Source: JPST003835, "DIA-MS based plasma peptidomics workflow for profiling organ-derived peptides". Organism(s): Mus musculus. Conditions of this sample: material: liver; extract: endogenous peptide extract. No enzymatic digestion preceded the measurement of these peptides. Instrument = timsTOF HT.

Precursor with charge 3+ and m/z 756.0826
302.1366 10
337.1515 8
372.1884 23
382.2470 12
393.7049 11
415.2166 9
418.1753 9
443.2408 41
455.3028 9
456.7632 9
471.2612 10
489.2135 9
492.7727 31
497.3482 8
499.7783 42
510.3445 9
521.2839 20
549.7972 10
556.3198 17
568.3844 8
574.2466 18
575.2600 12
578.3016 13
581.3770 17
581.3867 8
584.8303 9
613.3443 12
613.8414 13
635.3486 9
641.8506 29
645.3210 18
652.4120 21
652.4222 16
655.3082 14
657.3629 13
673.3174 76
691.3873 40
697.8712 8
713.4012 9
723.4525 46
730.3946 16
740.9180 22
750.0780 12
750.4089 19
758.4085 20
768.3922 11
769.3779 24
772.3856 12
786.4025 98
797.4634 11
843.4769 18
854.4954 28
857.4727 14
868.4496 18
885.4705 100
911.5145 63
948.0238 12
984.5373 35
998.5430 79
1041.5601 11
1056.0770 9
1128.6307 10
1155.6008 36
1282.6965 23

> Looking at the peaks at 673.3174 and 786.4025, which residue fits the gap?
A difference of 113.0851 is observed; it matches leucine or isoleucine (L/I), residue mass 113.0841.

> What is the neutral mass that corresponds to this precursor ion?
From (m/z − 1.00728) × 3 we get 2265.226 Da.

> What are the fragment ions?
internal SDV 302.1366
b3 372.1884
y3 382.2470
b7 2+ 393.7049
internal SDVI 415.2166
b8 2+ 443.2408
b9 2+ 492.7727
y10 2+ 499.7783
y4 510.3445
b10 2+ 521.2839
b11 2+ 549.7972
y11 2+ 556.3198
b5 574.2466
b12 2+ 578.3016
y5 581.3770
y12 2+ 584.8303
y13 2+ 613.3443
y13 2+ iso1 613.8414
y14 2+ 641.8506
a6 645.3210
y6 652.4120
b6-H2O 655.3082
b6 673.3174
y15 2+ 691.3873
b15-H2O 2+ 697.8712
y7 723.4525
y16 2+ 740.9180
prec-H2O 3+ 750.0780
prec-NH3 3+ 750.4089
a7 758.4085
b7-H2O 768.3922
b7-NH3 769.3779
b16 2+ 772.3856
b7 786.4025
y17 2+ 797.4634
y8 854.4954
a8 857.4727
b8-NH3 868.4496
b8 885.4705
y9 911.5145
y20 2+ 948.0238
b9 984.5373
y10 998.5430
b10 1041.5601
b22 2+ 1056.0770
b12 1155.6008
y14 1282.6965

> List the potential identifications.
1) [Acetyl]-SNKSDVIVVGGGISGMAAAKLLH (99%)

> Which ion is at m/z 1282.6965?
The peak at m/z 1282.6965 comes from y14, that is, the last 14 residues (GGGISGMAAAKLLH), charge 1+.

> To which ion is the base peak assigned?
Identity of m/z 885.4705: b8 - the first 8 residues (SNKSDVIV), charge 1+.

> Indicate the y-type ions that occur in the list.
y3, y4, y5, y6, y7, y8, y9, y10, y11, y12, y13, y14, y15, y16, y17 and y20.

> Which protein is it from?
Amine oxidase [flavin-containing] B (Maob, Q8BW75), residues 2 to 24.